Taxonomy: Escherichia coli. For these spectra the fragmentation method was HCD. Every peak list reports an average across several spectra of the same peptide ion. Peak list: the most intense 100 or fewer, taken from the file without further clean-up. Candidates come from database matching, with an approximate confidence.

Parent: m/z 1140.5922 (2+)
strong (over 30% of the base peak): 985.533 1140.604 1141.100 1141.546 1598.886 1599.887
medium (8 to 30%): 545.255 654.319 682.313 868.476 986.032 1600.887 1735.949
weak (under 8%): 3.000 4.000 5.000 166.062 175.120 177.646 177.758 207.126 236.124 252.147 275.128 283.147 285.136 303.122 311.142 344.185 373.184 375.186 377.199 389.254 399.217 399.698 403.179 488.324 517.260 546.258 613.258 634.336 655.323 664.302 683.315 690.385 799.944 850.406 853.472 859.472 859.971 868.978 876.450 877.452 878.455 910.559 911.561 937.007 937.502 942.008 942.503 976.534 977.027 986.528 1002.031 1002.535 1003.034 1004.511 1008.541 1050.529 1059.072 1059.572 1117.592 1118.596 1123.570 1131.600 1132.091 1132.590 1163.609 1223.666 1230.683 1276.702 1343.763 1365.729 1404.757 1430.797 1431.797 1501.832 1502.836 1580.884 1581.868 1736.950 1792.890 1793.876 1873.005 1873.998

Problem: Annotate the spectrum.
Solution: 175.120 = y(1), 275.128 = internal HH, 283.147 = a(2), 311.142 = b(2), 389.254 = y(3), 403.179 = internal SDVT, 488.324 = y(4), 517.260 = a(4), 545.255 = b(4), 546.258 = b(4) M+1, 654.319 = a(5), 655.323 = a(5) M+1, 664.302 = b(5)-H2O, 682.313 = b(5), 683.315 = b(5) M+1, 690.385 = y(6), 799.944 = y(15)++, 850.406 = b(7), 859.472 = y(16)-H2O++, 859.971 = y(16)-H2O++ M+1, 868.476 = y(16)++, 868.978 = y(16)++ M+1, 876.450 = y(8), 877.452 = y(8) M+1, 937.007 = y(17)++, 937.502 = y(17)++ M+1, 976.534 = y(18)-H2O++, 977.027 = y(18)-H2O++ M+1, 985.533 = y(18)++, 986.032 = y(18)++ M+1, 986.528 = y(18)++ M+2, 1004.511 = y(9), 1050.529 = b(9), 1059.072 = y(19)++, 1059.572 = y(19)++ M+1, 1117.592 = y(10), 1118.596 = y(10) M+1, 1131.600 = p-H2O++, 1132.091 = p-H2O++ M+1, 1132.590 = p-H2O++ M+2, 1140.604 = p++, 1141.100 = p++ M+1, 1163.609 = b(10), 1230.683 = y(11), 1276.702 = b(11), 1343.763 = y(12), 1404.757 = b(12), 1430.797 = y(13), 1431.797 = y(13) M+1, 1501.832 = y(14), 1502.836 = y(14) M+1, 1580.884 = y(15)-H2O, 1581.868 = y(15)-NH3, 1598.886 = y(15), 1599.887 = y(15) M+1, 1600.887 = y(15) M+2, 1735.949 = y(16), 1736.950 = y(16) M+1, 1792.890 = b(16), 1793.876 = b(16) M+1, 1873.005 = y(17), 1873.998 = y(17) M+1

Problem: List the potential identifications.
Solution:
* YFPHHPASLILQGESDVTLR (confident, 99%)

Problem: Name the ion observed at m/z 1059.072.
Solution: Peak at m/z 1059.072, assigned y(19)++: the last 19 residues (FPHHPASLILQGESDVTLR), charge 2+.

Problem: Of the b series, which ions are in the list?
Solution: b2, b4, b5, b7, b9, b10, b11, b12 and b16.